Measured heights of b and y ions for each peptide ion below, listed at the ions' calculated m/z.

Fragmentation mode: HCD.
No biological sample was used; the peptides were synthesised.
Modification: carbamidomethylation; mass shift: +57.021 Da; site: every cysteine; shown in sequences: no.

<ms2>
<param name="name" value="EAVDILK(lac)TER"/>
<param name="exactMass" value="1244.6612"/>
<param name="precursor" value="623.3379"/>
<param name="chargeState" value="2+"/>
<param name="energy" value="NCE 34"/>
<x>175.119 201.087 300.155 304.162 359.708 405.209 415.182 528.266 605.325 718.409 831.493 946.520 1045.589</x>
<RelativeIntensity>27 46 5 7 6 30 10 3 60 92 36 100 24</RelativeIntensity>
<ion>"y1" "b2" "b3" "y2" "y5(2+)" "y3" "b4" "b5" "y4" "y5" "y6" "y7" "y8"</ion>
</ms2>

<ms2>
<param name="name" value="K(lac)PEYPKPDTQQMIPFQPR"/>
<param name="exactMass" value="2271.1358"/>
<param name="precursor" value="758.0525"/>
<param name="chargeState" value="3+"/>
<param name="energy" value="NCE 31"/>
<x>175.119 272.172 274.153 298.176 322.679 400.230 427.219 514.258 547.299 590.282 623.324 628.812 644.352 687.335 692.841 793.411 815.430 841.938 888.476 987.991 1000.993 1016.535 1036.517 1144.593 1245.641 1360.668 1384.674 1457.721 1515.715 1585.816 1628.799</x>
<RelativeIntensity>44 19 1 20 15 6 14 7 7 25 6 1 100 2 7 2 11 13 12 5 6 12 9 7 3 3 1 7 3 1 1</RelativeIntensity>
<ion>"y1" "y2" "y4(2+)" "b2" "y5(2+)" "y3" "b3" "b8(2+)" "y4" "b4" "y10(2+)" "b10(2+)" "y5" "b5" "b11(2+)" "y13(2+)" "b6" "y14(2+)" "y7" "y16(2+)" "b16(2+)" "y8" "y17(2+)" "y9" "y10" "y11" "b11" "y12" "b12" "y13" "b13"</ion>
</ms2>

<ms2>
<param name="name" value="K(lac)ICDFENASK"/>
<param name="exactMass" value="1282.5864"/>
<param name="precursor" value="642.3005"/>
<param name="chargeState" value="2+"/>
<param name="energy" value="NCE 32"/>
<x>147.113 234.145 305.182 314.207 419.225 474.238 548.267 569.248 695.336 810.363 865.376</x>
<RelativeIntensity>100 73 37 82 75 2 35 8 57 56 6</RelativeIntensity>
<ion>"y1" "y2" "y3" "b2" "y4" "b3" "y5" "b9(2+)" "y6" "y7" "b6"</ion>
</ms2>

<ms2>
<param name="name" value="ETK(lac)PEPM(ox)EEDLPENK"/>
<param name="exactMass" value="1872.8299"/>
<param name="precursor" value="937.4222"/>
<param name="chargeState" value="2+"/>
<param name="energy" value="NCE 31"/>
<x>147.113 231.098 261.156 390.198 431.214 451.202 487.251 528.266 600.335 609.271 657.309 715.362 722.319 754.362 807.348 822.377 844.405 901.397 973.447 1120.483 1217.535 1346.578 1387.593 1443.631</x>
<RelativeIntensity>10 5 31 4 33 1 100 2 29 62 3 4 10 1 2 9 5 2 6 1 49 4 1 33</RelativeIntensity>
<ion>"y1" "b2" "y2" "y3" "b3" "b7(2+)" "y4" "b4" "y5" "y10(2+)" "b5" "y6" "y12(2+)" "b6" "b13(2+)" "y13(2+)" "y7" "b7" "y8" "y9" "y10" "y11" "b11" "y12"</ion>
</ms2>

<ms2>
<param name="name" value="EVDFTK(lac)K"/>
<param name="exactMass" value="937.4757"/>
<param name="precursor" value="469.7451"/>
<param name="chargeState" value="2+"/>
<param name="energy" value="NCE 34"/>
<x>147.113 229.118 298.176 344.145 347.229 491.214 592.261 792.377</x>
<RelativeIntensity>15 2 1 1 100 1 9 1</RelativeIntensity>
<ion>"y1" "b2" "y4(2+)" "b3" "y2" "b4" "b5" "b6"</ion>
</ms2>

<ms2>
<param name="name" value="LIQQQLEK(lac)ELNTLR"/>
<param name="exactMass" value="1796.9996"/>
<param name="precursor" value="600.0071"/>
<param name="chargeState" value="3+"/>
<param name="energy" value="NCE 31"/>
<x>175.119 227.175 288.203 355.234 389.251 473.272 483.293 503.294 591.822 611.351 616.378 745.420 853.478 945.536 1074.579</x>
<RelativeIntensity>53 18 20 38 21 15 6 100 9 15 78 67 3 15 10</RelativeIntensity>
<ion>"y1" "b2" "y2" "b3" "y3" "y7(2+)" "b4" "y4" "b9(2+)" "b5" "y5" "y6" "b7" "y7" "y8"</ion>
</ms2>

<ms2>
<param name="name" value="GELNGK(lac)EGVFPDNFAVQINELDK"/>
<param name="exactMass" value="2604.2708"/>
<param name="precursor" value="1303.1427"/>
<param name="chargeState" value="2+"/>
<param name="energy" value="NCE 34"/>
<x>147.113 187.071 262.140 300.155 375.224 471.220 504.266 618.309 731.393 859.452 958.520 1029.557 1290.669 1502.749</x>
<RelativeIntensity>26 39 35 32 29 44 23 100 55 92 55 37 25 90</RelativeIntensity>
<ion>"y1" "b2" "y2" "b3" "y3" "b5" "y4" "y5" "y6" "y7" "y8" "y9" "y11" "y13"</ion>
</ms2>

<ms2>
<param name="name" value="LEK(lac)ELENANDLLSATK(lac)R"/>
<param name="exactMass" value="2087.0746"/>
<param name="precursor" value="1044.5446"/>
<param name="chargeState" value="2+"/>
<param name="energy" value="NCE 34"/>
<x>175.119 243.134 375.235 443.250 476.283 547.320 572.293 634.352 671.330 685.377 747.436 860.520 928.462 975.547 999.499 1089.590 1160.627 1274.670 1403.713 1516.797 1645.839</x>
<RelativeIntensity>77 24 15 98 27 36 52 100 11 13 53 67 8 37 12 87 76 100 98 71 30</RelativeIntensity>
<ion>"y1" "b2" "y2" "b3" "y3" "y4" "b4" "y5" "b11(2+)" "b5" "y6" "y7" "b7" "y8" "b8" "y9" "y10" "y11" "y12" "y13" "y14"</ion>
</ms2>

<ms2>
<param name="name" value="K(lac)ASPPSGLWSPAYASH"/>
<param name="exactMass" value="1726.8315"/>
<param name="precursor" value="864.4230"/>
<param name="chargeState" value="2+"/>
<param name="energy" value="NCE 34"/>
<x>156.077 243.109 272.160 314.146 359.193 477.209 548.246 636.804 645.299 685.330 697.352 728.846 732.331 810.436 918.410 996.515 1031.495 1083.547 1088.516 1175.548 1272.601 1369.654 1456.686</x>
<RelativeIntensity>88 62 63 29 100 28 7 11 84 86 6 4 49 7 32 3 13 6 12 17 48 48 11</RelativeIntensity>
<ion>"y1" "y2" "b2" "y3" "b3" "y4" "y5" "y12(2+)" "y6" "y13(2+)" "b7" "y14(2+)" "y7" "b8" "y8" "b9" "y9" "b10" "y10" "y11" "y12" "y13" "y14"</ion>
</ms2>

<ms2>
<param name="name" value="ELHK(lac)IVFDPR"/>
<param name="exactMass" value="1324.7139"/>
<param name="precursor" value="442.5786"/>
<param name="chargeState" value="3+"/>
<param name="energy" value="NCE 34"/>
<x>136.589 175.119 243.134 272.172 380.193 534.267 580.309 633.336 693.393 792.461</x>
<RelativeIntensity>1 18 1 100 5 4 8 2 5 1</RelativeIntensity>
<ion>"y2(2+)" "y1" "b2" "y2" "b3" "y4" "b4" "y5" "b5" "b6"</ion>
</ms2>

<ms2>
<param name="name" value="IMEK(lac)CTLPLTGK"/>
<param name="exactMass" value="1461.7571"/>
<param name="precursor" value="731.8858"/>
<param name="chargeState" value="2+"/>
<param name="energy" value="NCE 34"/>
<x>147.113 204.134 245.132 305.182 374.174 418.266 515.319 574.291 628.403 729.451</x>
<RelativeIntensity>11 17 18 29 4 6 100 5 12 17</RelativeIntensity>
<ion>"y1" "y2" "b2" "y3" "b3" "y4" "y5" "b4" "y6" "y7"</ion>
</ms2>

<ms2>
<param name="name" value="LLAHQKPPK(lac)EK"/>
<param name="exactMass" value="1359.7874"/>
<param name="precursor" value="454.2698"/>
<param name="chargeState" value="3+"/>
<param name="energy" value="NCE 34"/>
<x>147.113 227.175 276.155 335.692 435.271 476.271 532.298 563.330 567.817 573.324 624.359 670.377 798.472 926.531</x>
<RelativeIntensity>13 11 5 14 3 10 36 3 21 36 13 100 21 12</RelativeIntensity>
<ion>"y1" "b2" "y2" "y5(2+)" "b4" "y3" "y8(2+)" "b5" "y9(2+)" "y4" "y10(2+)" "y5" "y6" "y7"</ion>
</ms2>

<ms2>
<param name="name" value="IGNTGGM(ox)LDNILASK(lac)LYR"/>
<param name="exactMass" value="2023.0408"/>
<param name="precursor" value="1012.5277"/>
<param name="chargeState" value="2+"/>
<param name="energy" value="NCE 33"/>
<x>171.113 175.119 285.156 338.182 386.203 451.266 651.382 738.414 809.452 875.393 922.536 1035.620 1102.520 1149.663 1264.690 1377.774 1524.809 1581.830 1638.852</x>
<RelativeIntensity>7 34 13 21 9 20 11 45 66 4 100 28 6 57 65 56 5 10 12</RelativeIntensity>
<ion>"b2" "y1" "b3" "y2" "b4" "y3" "y4" "y5" "y6" "b9" "y7" "y8" "b11" "y9" "y10" "y11" "y12" "y13" "y14"</ion>
</ms2>